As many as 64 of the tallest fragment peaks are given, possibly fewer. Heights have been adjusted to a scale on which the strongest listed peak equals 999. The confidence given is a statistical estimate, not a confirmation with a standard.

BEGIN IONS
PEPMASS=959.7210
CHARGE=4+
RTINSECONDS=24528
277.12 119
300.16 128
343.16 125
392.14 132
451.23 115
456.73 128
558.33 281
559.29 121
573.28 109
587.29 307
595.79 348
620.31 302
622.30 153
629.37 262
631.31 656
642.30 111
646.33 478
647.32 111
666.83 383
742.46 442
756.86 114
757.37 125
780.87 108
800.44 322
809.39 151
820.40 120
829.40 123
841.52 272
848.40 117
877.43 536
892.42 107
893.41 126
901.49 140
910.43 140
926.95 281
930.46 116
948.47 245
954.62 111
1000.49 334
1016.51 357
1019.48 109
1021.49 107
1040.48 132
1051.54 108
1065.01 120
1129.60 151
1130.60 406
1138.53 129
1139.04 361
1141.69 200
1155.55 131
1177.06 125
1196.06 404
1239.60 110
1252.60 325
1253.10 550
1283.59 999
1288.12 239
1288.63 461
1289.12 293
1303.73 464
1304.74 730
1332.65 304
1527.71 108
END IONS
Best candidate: ELAHPGELTQNAAIDFEFVNVEKPFETYSGNNVR
Match probability: 99%
Monoisotopic mass: 3834.8489 Da | Precursor error: +1.6 ppm | Matched intensity: 57% | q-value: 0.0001 | Neutral mass: 3834.855 Da
Assignments: 277.12 (internal-FE) | 300.16 (internal-GEL) | 343.16 (internal-NVE) | 392.14 (internal-DFE) | 451.23 (b4) | 559.29 (y5) | 587.29 (b6-H2O) | 595.79 (b11^2) | 622.30 (b12-H2O^2) | 631.31 (b12^2) | 642.30 (y11^2) | 646.33 (y6) | 666.83 (b13^2) | 780.87 (b15^2) | 809.39 (y7) | 820.40 (y14^2) | 877.43 (y15^2) | 892.42 (y8-H2O) | 893.41 (y8-NH3) | 910.43 (y8) | 926.95 (y16^2) | 930.46 (b9-H2O) | 948.47 (b9) | 1000.49 (y17^2) | 1065.01 (y18^2) | 1138.53 (y19^2) | 1196.06 (y20^2) | 1252.60 (y21^2) | 1253.10 (y21^2 iso1) | 1283.59 (y11) | 1288.12 (y22^2) | 1288.63 (y22^2 iso1) | 1332.65 (b13)

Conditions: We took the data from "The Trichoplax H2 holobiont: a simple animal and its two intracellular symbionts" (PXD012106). The sample was prepared from Trichoplax sp. H2. The sample: material: whole animals. The peptides come from proteins digested with trypsin. MS2 spectra: HCD, acquired on Q Exactive.